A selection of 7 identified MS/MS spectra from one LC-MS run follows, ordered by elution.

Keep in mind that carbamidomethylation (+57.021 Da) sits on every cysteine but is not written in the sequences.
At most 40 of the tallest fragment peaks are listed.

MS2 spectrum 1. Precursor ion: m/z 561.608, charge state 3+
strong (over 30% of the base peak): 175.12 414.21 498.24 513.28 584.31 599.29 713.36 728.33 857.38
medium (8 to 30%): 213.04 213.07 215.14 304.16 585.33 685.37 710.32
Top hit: ARADVAELEETGHER (confidence 0.99)
Molecular formula: C68H111N23O27
Calculated mass: 1681.8020 Da
Share of listed intensity explained: 92%
Neutral mass: 1681.802 Da
Peak labels: y1 (175.12), y2 (304.16), y4 (498.24), y5 (599.29), y6 (728.33), y7 (857.38), b4 (414.21), b5 (513.28), b6 (584.31), b7 (713.36), y6-H2O (710.32), a7 (685.37)

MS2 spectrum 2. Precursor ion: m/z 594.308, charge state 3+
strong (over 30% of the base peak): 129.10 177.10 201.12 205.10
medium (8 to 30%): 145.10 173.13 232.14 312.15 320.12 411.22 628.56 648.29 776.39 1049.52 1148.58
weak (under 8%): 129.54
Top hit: GFDITVVTTAKTDAEGR (confidence 0.90)
Molecular formula: C76H125N21O28
Calculated mass: 1779.9003 Da
Share of listed intensity explained: 80%
Neutral mass: 1779.902 Da
Peak labels: y2 (232.14), y6 (648.29), y7 (776.39), y10 (1049.52), y11 (1148.58), b2 (205.10), b3 (320.12), a2 (177.10), int(TV-CO) (173.13), int(TV) (201.12)

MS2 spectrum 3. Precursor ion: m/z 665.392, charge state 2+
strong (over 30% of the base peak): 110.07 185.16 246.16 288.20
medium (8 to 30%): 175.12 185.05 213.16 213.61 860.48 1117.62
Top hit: LVSGITLATADLR (confidence 0.90)
Molecular formula: C58H104N16O19
Calculated mass: 1328.7664 Da
Share of listed intensity explained: 59%
Neutral mass: 1328.769 Da
Peak labels: y1 (175.12), y2 (288.20), y8 (860.48), y11 (1117.62), b2 (213.16), a2 (185.16)

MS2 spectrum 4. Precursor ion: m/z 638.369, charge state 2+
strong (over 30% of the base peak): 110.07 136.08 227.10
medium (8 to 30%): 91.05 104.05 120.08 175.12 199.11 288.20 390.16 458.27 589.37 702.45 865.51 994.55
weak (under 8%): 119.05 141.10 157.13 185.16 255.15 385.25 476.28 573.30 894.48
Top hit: LAPEYLLTVTR (confidence 0.99)
Molecular formula: C59H98N14O17
Calculated mass: 1274.7234 Da
Share of listed intensity explained: 66%
Neutral mass: 1274.723 Da
Peak labels: y1 (175.12), y4 (476.28), y5 (589.37), y6 (702.45), y7 (865.51), y8 (994.55), y4-H2O (458.27), a2 (157.13), int(PE-CO) (199.11), int(PE) (227.10), int(PEY) (390.16), Imm-Y (136.08)

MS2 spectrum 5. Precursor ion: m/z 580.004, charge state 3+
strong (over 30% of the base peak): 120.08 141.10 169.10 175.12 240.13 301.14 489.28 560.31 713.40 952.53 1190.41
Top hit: RVDAATVPAALLATAAAR (confidence 0.90)
Molecular formula: C75H132N24O23
Calculated mass: 1736.9897 Da
Share of listed intensity explained: 81%
Neutral mass: 1736.990 Da
Peak labels: y1 (175.12), y5 (489.28), y6 (560.31), b7 (713.40), b10 (952.53), b2-NH3²⁺ (120.08), int(PA-CO) (141.10), int(PA) (169.10), int(PAA) (240.13)

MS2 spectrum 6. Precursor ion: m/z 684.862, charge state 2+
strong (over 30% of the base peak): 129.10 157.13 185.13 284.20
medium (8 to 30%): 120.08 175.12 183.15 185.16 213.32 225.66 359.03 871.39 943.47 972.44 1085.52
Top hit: LAVLTEAEFYGR (confidence 0.90)
Molecular formula: C63H97N15O19
Calculated mass: 1367.7085 Da
Share of listed intensity explained: 64%
Neutral mass: 1367.709 Da
Peak labels: y1 (175.12), y7 (871.39), y8 (972.44), y9 (1085.52), b2 (185.13), b3 (284.20), a2 (157.13), Imm-F (120.08)

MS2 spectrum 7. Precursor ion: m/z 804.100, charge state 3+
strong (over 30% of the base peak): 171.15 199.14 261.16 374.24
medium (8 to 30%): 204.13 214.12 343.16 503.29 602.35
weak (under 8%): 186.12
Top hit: VVVNELAGTTRDPVDEIVELGGK (confidence 0.90)
Molecular formula: C104H176N28O37
Calculated mass: 2409.2751 Da
Share of listed intensity explained: 100%
Neutral mass: 2409.278 Da
Peak labels: y2 (204.13), y3 (261.16), y4 (374.24), y5 (503.29), y6 (602.35), b2 (199.14), y2-H2O (186.12), a2 (171.15), int(VN) (214.12), int(VNE) (343.16)

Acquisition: The sample comes from Microbacterium sp. LEw-1055. Sample conditions: strain: Viu22. Cleaved with trypsin. The instrument in this experiment was Q Exactive HF.